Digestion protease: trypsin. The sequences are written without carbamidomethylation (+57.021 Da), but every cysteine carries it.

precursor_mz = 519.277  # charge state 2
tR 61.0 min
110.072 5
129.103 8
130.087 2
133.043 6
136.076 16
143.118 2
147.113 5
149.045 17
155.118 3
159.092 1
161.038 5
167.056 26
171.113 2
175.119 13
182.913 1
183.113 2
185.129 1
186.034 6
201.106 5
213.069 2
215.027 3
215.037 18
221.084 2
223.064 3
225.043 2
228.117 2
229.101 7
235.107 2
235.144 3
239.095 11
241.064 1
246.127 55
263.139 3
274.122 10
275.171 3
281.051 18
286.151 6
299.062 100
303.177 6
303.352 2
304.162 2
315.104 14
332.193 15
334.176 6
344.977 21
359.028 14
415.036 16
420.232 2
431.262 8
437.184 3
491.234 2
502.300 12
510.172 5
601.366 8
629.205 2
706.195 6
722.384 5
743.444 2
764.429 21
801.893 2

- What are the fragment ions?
  y1 147.11, y2 275.17, y3 332.19, y4 431.26, y5 502.30, y6 601.37, y7 764.43, b2 274.12, b3 437.18, y1-18 129.10, y1-17 130.09, a1 133.04, a2 246.13, internal-YVA 334.18, imm Y 136.08

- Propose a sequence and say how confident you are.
  CIYVAVGQK
Match probability: 99%

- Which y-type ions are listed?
  y1, y2, y3, y4, y5, y6 and y7.

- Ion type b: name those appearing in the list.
  b2 and b3.

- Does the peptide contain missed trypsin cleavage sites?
  It has none.